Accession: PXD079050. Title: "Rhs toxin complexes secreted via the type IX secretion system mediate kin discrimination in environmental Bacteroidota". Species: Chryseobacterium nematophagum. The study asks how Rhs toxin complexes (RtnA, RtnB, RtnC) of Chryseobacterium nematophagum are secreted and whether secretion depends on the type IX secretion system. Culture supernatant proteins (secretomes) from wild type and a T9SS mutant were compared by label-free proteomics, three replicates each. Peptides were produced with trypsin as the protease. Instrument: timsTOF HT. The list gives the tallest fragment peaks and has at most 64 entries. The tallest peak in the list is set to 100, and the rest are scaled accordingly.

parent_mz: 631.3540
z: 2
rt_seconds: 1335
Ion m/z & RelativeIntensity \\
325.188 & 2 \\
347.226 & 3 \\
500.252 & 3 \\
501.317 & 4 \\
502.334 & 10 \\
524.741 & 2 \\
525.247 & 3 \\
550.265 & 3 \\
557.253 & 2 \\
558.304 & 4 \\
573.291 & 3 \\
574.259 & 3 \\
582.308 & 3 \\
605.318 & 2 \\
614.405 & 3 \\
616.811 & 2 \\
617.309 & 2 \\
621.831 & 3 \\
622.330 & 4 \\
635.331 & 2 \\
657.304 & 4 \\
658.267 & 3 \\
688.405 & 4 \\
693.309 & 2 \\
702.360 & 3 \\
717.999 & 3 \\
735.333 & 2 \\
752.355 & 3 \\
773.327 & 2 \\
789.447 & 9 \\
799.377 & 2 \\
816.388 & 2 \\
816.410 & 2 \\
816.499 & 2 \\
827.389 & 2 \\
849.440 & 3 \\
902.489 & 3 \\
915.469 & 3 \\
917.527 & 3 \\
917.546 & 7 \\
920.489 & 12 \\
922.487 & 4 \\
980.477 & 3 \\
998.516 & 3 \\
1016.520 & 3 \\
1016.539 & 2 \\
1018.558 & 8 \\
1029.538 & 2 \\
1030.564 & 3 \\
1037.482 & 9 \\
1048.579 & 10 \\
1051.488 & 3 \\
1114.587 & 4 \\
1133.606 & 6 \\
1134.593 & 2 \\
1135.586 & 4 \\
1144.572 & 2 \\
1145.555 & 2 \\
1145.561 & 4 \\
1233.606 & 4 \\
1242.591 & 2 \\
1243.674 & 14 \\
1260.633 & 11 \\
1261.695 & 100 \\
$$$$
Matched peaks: 347.226 y3; 688.405 y6; 789.447 y7; 920.489 y8; 1133.606 y10; 702.360 b6; 816.410 b7; 915.469 b8; 1016.520 b9; 558.304 b10²⁺; 902.489 y8-H2O; 325.188 b3-NH3; 799.377 b7-NH3; 998.516 b9-H2O; 500.252 b9-NH3²⁺; 1261.695 precursor
Possible sequences:
1. KNVMTQNVTVK	99%
Modifications: none
Elemental formula: C53H96N16O17S
Calculated monoisotopic mass: 1260.6860 Da
Cleavages seen: 9 of 10
Protein: T9SS C-terminal target domain-containing protein (D1632_00030, A0A3M7LGI3)
Taxon: Chryseobacterium nematophagum
Specificity: one end was not made by the enzyme
Order not shown by the fragments: N2-V3